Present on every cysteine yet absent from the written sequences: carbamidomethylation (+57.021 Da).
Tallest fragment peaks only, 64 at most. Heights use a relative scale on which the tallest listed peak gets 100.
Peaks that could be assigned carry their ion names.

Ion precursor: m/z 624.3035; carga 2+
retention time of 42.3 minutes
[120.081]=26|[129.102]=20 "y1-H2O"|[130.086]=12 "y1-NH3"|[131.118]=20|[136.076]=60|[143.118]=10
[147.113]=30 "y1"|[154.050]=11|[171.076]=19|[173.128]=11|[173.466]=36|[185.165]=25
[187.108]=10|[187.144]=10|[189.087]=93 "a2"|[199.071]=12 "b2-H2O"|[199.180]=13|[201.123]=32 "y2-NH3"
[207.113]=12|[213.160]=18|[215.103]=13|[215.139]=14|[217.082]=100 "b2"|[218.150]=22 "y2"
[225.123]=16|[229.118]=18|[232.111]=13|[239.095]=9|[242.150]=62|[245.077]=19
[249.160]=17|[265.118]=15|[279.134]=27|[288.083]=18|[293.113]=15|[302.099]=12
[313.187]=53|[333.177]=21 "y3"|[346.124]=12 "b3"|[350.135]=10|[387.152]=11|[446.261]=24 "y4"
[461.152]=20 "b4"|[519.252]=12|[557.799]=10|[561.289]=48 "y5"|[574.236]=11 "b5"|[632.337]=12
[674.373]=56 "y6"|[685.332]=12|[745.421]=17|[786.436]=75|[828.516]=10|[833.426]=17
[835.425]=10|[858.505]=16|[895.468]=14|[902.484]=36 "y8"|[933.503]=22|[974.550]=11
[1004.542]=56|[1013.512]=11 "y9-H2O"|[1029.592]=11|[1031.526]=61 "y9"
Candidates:
1. SEEDLIDLDAK (confidence 0.99)
Mods: none | Formula: C52H86N12O23 | Error: -0.3 ppm | Explained intensity: 40% | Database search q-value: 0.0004 | Neutral mass: 1246.592 Da

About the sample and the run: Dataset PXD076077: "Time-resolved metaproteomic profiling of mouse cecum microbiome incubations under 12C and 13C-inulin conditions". Proteins were cut into peptides with trypsin. Fragmentation by HCD; spectra measured on Orbitrap Fusion.